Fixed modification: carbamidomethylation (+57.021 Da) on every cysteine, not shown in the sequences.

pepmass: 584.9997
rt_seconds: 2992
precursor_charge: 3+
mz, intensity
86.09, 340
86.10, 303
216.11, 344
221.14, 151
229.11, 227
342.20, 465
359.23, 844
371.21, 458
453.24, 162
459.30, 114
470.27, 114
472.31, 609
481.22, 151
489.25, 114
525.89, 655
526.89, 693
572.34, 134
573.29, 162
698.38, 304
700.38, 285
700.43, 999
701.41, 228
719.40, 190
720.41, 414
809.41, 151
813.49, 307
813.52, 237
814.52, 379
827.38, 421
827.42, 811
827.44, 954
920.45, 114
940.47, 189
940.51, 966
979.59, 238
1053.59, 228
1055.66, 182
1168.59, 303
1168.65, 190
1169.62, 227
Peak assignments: 359.23 (y3+ +AIR), 472.31 (y4+ +L), 700.43 (y6+ +DL), 813.52 (y7+ +L), 1055.66 (y9+ +EI), 470.27 (b5+), 698.38 (b7+ +ID), 827.42 (b8+ +E), 940.51 (b9+ +I), 1053.59 (b10+ +L), 1168.59 (b11+ +D), 453.24 (b5-NH3+), 809.41 (b8-H2O+)
Interpretation: KGAVNIDEILDLLAIR [0.90]
Modifications: none; Molecular formula: C78H137N21O24; Calculated monoisotopic mass: 1752.0145 Da; Share of listed intensity explained: 41%; Bond coverage: 8 of 15; Observed mass: 1751.977 Da

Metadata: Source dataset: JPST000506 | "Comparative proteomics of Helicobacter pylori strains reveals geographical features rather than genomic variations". Sample details: organism: Helicobacter pylori. Enzyme used for proteolysis: trypsin.